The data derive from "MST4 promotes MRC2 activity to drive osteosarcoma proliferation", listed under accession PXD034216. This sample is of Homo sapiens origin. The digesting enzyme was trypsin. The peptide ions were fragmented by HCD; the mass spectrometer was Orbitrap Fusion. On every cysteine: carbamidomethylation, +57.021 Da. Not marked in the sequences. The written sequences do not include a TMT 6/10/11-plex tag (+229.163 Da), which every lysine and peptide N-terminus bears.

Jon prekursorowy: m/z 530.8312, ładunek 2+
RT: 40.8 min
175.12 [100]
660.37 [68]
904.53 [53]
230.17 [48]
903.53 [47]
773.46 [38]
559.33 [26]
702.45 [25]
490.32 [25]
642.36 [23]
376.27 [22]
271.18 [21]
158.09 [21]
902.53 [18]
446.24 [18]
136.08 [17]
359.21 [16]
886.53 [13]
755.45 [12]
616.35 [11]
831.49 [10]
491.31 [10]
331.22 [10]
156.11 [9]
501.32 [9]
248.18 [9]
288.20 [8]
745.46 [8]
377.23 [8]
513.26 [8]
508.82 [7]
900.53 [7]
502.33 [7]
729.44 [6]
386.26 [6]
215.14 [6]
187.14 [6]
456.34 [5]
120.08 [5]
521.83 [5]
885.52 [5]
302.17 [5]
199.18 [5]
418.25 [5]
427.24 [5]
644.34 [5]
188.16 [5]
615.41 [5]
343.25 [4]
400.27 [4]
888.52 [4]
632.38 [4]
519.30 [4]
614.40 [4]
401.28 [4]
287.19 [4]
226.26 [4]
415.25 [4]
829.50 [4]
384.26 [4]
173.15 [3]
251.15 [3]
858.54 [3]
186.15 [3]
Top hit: ESLTLLR
Probability correct: 99%
Mods: only the fixed ones | Bonds covered: 6 of 6 | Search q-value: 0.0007 | From protein: Ubiquitin thioesterase otulin (OTULIN, Q96BN8) | Location: 190-196 | Order taken from the database: none
Peak annotations:
175.12 [100] y1
660.37 [68] b4
904.53 [53] unknown
230.17 [48] cleaved tag
903.53 [47] unknown
773.46 [38] b5
559.33 [26] b3
702.45 [25] y6
490.32 [25] unknown
642.36 [23] b4-H2O
376.27 [22] unknown
271.18 [21] y2-NH3
158.09 [21] y1-NH3
902.53 [18] unknown
446.24 [18] b2
136.08 [17] unknown
359.21 [16] b1
886.53 [13] b6
755.45 [12] b5-H2O
616.35 [11] unknown
831.49 [10] unknown
491.31 [10] unknown
331.22 [10] a1
156.11 [9] unknown
501.32 [9] unknown
248.18 [9] unknown
288.20 [8] y2
745.46 [8] a5
377.23 [8] unknown
513.26 [8] unknown
508.82 [7] unknown
900.53 [7] unknown
502.33 [7] y4
729.44 [6] unknown
386.26 [6] unknown
215.14 [6] internal-LT
187.14 [6] internal-LT-CO
456.34 [5] unknown
120.08 [5] unknown
521.83 [5] prec-H2O++
885.52 [5] unknown
302.17 [5] internal-SLT
199.18 [5] unknown
418.25 [5] a2
427.24 [5] unknown
644.34 [5] unknown
188.16 [5] unknown
615.41 [5] y5
343.25 [4] unknown
400.27 [4] unknown
888.52 [4] unknown
632.38 [4] a4
519.30 [4] unknown
614.40 [4] unknown
401.28 [4] unknown
287.19 [4] unknown
226.26 [4] unknown
415.25 [4] internal-SLTL
829.50 [4] unknown
384.26 [4] y3-NH3
173.15 [3] unknown
251.15 [3] unknown
858.54 [3] unknown
186.15 [3] unknown